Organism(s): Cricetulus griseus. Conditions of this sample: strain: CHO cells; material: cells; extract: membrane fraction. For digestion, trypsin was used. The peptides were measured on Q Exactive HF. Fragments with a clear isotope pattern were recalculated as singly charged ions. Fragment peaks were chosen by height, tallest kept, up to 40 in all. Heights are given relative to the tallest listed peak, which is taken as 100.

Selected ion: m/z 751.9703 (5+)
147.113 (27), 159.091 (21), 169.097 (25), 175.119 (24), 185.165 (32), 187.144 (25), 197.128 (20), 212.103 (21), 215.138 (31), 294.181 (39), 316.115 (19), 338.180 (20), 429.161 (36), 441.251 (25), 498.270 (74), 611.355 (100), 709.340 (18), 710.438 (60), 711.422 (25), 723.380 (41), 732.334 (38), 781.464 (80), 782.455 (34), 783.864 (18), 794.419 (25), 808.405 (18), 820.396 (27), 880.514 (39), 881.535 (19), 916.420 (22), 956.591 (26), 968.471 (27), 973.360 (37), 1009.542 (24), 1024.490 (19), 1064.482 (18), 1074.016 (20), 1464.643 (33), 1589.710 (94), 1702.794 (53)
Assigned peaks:
y1 147.11
a2 187.14
b2-H2O 197.13
b2 215.14
DEA internal 316.12
ISH internal 338.18
y12++ 709.34
y16++ 916.42
y19-H2O++ 1064.48
y14 1589.71
y15 1702.79
Ranking:
1. LTC[+57.0215]NDTSAALLISHIVQSEIGDFDEASDREHLAK (60%)